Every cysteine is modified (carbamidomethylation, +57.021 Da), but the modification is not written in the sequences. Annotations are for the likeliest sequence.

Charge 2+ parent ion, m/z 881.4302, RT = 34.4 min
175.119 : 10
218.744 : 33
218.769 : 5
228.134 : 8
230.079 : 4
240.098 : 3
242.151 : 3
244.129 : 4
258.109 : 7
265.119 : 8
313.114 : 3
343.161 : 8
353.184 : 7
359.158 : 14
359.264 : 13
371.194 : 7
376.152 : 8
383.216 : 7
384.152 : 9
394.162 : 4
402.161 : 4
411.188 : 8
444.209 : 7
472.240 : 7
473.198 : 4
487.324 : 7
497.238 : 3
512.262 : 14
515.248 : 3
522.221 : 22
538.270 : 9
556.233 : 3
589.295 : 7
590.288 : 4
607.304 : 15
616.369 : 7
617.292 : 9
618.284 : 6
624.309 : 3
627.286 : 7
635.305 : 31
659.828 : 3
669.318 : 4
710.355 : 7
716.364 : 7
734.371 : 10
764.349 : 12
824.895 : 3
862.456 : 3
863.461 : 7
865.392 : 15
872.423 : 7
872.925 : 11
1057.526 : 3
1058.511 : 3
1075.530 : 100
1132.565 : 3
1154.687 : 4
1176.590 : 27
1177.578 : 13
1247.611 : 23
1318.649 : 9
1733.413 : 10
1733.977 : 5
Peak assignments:
y1 175.119
y3 383.216
y4 512.262
y5 627.286
y6 764.349
y7 865.392
y9 1075.530
y9(2+) 538.270
y10 1176.590
y11 1247.611
y11(2+) 624.309
y12 1318.649
y12(2+) 659.828
y13(2+) 710.355
y15(2+) 824.895
b2 228.134
b3 343.161
b4 444.209
b5 515.248
y9-H2O 1057.526
y9-NH3 1058.511
b5-H2O 497.238
b7-H2O 669.318
b12-NH3(2+) 617.292
precursor-H2O(2+) 872.423
precursor-NH3(2+) 872.925
internal-ND 230.079
internal-TAA 244.129
internal-DTAA 359.158
internal-NDTA 402.161
Putative IDs:
* INDTAATPLTHDEAHR (prob. 99%)
Theoretical neutral mass: 1760.8442 Da | Explained intensity: 54% | Backbone bonds with an ion: 13 of 15 | Measured neutral mass: 1760.846 Da

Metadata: Organism: Drosophila melanogaster. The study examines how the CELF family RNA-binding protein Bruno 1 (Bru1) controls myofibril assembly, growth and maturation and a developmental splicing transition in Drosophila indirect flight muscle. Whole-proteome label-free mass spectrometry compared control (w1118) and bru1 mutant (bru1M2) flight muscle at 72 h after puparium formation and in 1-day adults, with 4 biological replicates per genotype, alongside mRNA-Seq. The sample: material: flight muscle. Proteolysis: trypsin. Instrument = Q Exactive HF; fragmentation = HCD.